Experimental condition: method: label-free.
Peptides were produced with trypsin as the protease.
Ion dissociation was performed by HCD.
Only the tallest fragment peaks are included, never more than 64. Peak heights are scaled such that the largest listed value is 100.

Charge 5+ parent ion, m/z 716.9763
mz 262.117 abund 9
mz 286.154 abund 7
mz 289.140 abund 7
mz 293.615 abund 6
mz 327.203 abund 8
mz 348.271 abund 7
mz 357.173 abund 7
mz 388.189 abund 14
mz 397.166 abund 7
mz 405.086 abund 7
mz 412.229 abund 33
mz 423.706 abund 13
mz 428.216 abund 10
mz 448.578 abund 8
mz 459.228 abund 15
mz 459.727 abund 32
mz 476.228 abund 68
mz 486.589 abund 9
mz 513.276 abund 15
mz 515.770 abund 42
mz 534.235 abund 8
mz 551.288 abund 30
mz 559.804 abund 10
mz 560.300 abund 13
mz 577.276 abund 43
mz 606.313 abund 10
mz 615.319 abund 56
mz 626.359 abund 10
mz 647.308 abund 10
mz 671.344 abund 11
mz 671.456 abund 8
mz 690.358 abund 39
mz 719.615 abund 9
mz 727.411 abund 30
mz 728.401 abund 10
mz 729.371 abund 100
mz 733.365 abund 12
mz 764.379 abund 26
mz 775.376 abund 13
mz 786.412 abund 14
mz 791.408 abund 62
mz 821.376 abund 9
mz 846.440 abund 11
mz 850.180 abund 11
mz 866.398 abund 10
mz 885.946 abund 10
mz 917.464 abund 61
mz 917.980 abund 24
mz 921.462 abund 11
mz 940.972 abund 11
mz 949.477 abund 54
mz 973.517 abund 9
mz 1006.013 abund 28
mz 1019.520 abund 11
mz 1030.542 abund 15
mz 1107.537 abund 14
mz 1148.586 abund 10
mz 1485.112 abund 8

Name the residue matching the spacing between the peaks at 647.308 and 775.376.
They sit 128.068 apart, and that matches glutamine (Q) (residue mass 128.059).

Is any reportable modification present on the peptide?
Yes, list oxidation on M31.

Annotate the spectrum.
[(729.37, "b(14)++"), (476.23, "y(4)+"), (791.41, "y(7)+"), (917.46, "b(9)+"), (615.32, "b(12)++"), (949.48, "y(17)++"), (577.28, "y(5)+"), (515.77, "b(10)++"), (690.36, "y(6)+"), (412.23, "y(4)-CH4SO+"), (727.41, "y(7)-CH4SO+"), (551.29, "b(11)++"), (1006.01, "y(18)++"), (764.38, "y(13)++"), (459.23, "b(9)++"), (513.28, "y(5)-CH4SO+"), (1030.54, "b(10)+"), (388.19, "b(7)++"), (775.38, "b(7)+"), (423.71, "b(8)++"), (940.97, "y(17)-NH3++"), (647.31, "b(6)+"), (606.31, "b(12)-H2O++"), (428.22, "int AQLD"), (626.36, "y(6)-CH4SO+"), (534.24, "b(5)+"), (327.20, "int AAIA"), (289.14, "y(5)++"), (397.17, "b(4)+")]

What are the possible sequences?
PSPDHIQAAIAQLDLLGALEHKDDQLTLTPM[Oxidation]GR
Estimated confidence: 99%

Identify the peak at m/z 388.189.
m/z 388.189, ion b(7)++, the first 7 residues (PSPDHIQ), charge 2+.

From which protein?
ATP-dependent RNA helicase DHX33 (DHX33, Q9H6R0), residues 463 to 495.